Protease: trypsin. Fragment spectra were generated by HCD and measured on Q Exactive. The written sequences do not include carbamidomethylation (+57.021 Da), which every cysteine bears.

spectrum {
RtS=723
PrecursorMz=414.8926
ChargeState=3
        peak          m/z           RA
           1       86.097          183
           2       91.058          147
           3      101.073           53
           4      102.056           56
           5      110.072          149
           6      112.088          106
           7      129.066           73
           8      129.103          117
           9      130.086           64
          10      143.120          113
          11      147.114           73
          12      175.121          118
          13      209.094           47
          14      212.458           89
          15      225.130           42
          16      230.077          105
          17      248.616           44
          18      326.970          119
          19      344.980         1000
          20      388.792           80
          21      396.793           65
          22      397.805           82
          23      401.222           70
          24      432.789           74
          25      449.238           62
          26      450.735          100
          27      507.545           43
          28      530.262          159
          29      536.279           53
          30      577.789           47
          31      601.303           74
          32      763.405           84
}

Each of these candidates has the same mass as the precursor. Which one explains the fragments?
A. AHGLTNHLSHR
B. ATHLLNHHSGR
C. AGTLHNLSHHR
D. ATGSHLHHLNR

Answer: C

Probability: 99%
Peaks accounted for:
* 175.121 = y(1)+
* 449.238 = y(3)+
* 536.279 = y(4)+
* 763.405 = y(6)+
* 450.735 = y(7)++
* 129.066 = b(2)+
* 577.789 = y(10)-NH3++
* 101.073 = a(2)+
* 86.097 = imm(L/I)
* 110.072 = imm(H)
* 112.088 = imm(R-NH3)